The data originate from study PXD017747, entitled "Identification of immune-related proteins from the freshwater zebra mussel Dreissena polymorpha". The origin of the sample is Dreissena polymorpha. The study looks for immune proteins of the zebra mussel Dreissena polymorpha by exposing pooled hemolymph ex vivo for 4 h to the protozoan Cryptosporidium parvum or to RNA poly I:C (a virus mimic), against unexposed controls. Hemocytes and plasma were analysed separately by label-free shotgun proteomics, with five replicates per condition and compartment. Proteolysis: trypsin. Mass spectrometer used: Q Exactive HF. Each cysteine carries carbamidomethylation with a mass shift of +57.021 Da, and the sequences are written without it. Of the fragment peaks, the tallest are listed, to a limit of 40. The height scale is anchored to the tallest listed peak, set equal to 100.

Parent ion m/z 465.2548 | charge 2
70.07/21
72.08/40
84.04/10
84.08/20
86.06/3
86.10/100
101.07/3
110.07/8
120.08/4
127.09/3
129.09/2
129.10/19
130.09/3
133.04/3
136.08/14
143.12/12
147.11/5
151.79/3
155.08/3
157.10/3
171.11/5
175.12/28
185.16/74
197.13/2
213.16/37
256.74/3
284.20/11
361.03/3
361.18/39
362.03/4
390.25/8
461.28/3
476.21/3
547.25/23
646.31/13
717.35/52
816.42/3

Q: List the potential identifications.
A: LVAVADGER
ID confidence: confident

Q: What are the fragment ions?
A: {"175.12": "y1", "361.18": "y3", "476.21": "y4", "547.25": "y5", "646.31": "y6", "717.35": "y7", "816.42": "y8", "213.16": "b2", "284.20": "b3", "185.16": "a2", "143.12": "internal VA-CO", "171.11": "internal VA", "72.08": "immonium V", "84.04": "immonium E-H2O", "86.10": "immonium L/I"}

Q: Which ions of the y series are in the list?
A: y1, y3, y4, y5, y6, y7 and y8.